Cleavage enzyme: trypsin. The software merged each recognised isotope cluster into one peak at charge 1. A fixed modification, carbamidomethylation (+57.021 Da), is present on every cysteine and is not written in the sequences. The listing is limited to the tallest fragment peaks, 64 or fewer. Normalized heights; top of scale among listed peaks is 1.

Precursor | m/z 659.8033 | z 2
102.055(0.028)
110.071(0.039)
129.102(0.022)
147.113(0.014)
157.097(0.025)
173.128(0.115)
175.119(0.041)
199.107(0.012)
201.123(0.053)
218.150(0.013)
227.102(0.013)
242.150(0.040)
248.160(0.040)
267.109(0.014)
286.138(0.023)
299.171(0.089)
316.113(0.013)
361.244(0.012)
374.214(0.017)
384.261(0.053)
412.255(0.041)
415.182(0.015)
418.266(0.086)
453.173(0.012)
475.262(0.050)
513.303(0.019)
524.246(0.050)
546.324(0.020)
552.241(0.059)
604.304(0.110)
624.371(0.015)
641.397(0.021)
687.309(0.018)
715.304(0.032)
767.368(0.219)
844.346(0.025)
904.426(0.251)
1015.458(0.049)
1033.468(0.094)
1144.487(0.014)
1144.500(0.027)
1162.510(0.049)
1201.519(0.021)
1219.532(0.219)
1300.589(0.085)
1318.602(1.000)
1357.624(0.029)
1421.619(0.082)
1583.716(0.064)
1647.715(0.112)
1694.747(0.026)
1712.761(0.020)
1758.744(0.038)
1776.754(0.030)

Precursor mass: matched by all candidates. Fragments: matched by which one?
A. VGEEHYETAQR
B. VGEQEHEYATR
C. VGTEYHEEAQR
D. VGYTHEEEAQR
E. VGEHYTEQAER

Option A, VGEEHYETAQR.

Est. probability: 99%
Identified fragments:
102.055  immonium E
110.071  immonium H
129.102  a2
157.097  b2
175.119  y1
286.138  b3
316.113  int GEE
374.214  y3
415.182  b4
453.173  int GEEH
475.262  y4
524.246  a5
552.241  b5
604.304  y5
687.309  a6
715.304  b6
767.368  y6
844.346  b7
904.426  y7
1015.458  y8-H2O
1033.468  y8
1144.487  b10
1144.500  y9-H2O
1162.510  y9
1201.519  y10-H2O
1219.532  y10
1318.602  parent